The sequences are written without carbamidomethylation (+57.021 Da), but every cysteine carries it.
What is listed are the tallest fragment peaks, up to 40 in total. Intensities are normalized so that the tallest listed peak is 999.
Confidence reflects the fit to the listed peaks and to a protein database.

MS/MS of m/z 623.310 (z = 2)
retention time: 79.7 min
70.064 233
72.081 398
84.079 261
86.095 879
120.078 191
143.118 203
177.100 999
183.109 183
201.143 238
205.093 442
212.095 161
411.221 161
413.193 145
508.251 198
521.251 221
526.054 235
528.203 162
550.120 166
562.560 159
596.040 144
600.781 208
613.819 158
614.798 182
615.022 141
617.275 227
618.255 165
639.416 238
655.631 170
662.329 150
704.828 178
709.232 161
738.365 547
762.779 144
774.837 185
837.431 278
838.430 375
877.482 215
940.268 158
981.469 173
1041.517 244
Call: GFGFVVFESEK
Confidence in the match: 90%
Also possible: nothing close
PTMs: none | Formula: C60H84N12O17 | Calculated monoisotopic mass: 1244.6077 Da | Share of listed intensity explained: 28% | Bonds covered: 3 of 10 | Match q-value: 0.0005 | Source protein: Heterogeneous nuclear ribonucleoprotein 27C (L484_004859, W9QFM0) | Precursor neutral mass: 1244.605 Da | Residues whose order the peaks leave open: G1-F2, G3-F4, V6-K11
Assignments: {"y(6)": 738.37, "y(7)": 837.43, "y(9)": 1041.52, "b(5)": 508.25, "a(2)": 177.10, "parent-NH3(2+)": 614.80, "imm V": 72.08}

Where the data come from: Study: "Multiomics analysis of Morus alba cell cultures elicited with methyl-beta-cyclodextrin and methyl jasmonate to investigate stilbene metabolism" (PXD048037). Source organism: Morus alba. The sample: material: suspension culture cells; extract: total protein, phenol extraction, tryptic digest. Protease: trypsin. How were the spectra acquired? On 6550 iFunnel Q-TOF LC/MS, using CID.